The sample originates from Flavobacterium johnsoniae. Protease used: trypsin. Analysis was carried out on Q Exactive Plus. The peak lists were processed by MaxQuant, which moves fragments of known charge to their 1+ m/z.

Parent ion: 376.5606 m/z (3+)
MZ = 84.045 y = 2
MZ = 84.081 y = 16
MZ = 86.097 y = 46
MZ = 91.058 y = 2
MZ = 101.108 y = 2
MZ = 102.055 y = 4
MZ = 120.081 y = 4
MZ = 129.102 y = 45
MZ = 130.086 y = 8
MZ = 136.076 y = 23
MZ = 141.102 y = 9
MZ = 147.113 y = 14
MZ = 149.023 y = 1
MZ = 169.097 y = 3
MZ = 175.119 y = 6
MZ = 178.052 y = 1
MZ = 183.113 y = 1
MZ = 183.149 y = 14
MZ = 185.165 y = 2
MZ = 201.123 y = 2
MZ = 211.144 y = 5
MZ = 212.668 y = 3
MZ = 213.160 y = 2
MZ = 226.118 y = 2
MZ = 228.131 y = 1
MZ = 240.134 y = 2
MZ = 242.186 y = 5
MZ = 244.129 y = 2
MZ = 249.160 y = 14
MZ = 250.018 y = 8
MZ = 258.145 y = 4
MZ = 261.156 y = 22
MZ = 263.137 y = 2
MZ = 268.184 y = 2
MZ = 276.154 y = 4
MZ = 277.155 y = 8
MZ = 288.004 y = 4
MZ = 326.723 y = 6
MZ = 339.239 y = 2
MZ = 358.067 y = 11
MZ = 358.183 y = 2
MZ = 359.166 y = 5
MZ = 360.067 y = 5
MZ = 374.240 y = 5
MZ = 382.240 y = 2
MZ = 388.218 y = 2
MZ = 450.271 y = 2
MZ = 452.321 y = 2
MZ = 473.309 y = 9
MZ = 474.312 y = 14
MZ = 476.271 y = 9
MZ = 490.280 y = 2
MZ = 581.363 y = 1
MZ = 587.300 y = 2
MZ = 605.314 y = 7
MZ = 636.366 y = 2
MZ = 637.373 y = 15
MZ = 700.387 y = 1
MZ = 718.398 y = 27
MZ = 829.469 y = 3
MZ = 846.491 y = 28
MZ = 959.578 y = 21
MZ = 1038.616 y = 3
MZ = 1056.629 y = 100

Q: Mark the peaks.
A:
84.045,imm E-H2O
84.081,imm K-NH3
86.097,imm L/I
101.108,imm K
102.055,imm E
129.102,y1-H2O
130.086,y1-NH3
141.102,a2
147.113,y1
169.097,b2
183.113,internal VT-H2O
183.149,internal PL-CO
201.123,internal VT
211.144,internal PL
242.186,internal LK
258.145,y2-H2O
276.154,y2
339.239,internal PLK
452.321,internal PLKI
476.271,y4
581.363,internal PLKIE
587.300,y5-H2O
605.314,y5
700.387,y6-H2O
718.398,y6
829.469,y7-NH3
846.491,y7
959.578,y8
1038.616,y9-H2O
1056.629,y9

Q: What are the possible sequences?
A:
- APLKIEVTEK - 99%

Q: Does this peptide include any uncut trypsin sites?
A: The peptide has 1, after K4.

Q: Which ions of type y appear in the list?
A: y1, y2, y4, y5, y6, y7, y8 and y9.

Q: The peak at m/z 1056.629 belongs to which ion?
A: The peak at m/z 1056.629 belongs to y9, i.e. the last 9 residues (PLKIEVTEK), charge 1+.